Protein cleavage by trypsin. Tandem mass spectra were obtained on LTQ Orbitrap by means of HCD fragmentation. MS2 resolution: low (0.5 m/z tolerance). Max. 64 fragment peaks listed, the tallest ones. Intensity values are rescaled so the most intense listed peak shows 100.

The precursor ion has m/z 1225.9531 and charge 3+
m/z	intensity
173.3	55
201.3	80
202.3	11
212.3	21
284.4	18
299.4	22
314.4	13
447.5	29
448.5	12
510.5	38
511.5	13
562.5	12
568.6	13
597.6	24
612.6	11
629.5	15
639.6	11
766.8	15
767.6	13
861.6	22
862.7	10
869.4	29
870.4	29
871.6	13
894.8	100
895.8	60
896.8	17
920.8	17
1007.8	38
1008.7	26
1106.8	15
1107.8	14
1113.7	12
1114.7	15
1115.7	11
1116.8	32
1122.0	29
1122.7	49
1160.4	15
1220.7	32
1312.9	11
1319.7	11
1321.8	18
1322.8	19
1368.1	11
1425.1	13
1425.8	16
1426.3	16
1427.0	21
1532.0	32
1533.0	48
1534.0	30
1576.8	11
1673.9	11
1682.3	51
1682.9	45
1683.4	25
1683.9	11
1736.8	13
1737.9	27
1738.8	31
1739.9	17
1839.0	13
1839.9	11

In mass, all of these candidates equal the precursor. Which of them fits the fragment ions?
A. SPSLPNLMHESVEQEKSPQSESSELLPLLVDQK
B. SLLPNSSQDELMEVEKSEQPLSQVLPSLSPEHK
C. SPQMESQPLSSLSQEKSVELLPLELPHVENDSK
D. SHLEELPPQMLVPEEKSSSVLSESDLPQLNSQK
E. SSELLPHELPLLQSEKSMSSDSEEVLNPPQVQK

SLLPNSSQDELMEVEKSEQPLSQVLPSLSPEHK, choice B. The counts of b and y ions that match are 3 for A, 21 for B, 3 for C, 2 for D and 5 for E.

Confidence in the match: 0.99
Fragment matches:
ion	m/z
y8	894.8
b2	201.3
y8 13C	895.8
a2	173.3
y30++	1682.3
y27++	1533.0
y9	1007.8
y4	510.5
y20++	1116.8
y14	1532.0
b20++ or y30+++	1122.0
y23+++	869.4
y9 13C	1008.7
y5	597.6
y5++	299.4
y12 13C	1322.8
y2	284.4
y12	1321.8
y10	1106.8
y14++	766.8
y4 13C	511.5
b3	314.4
b6	612.6
y24++	1368.1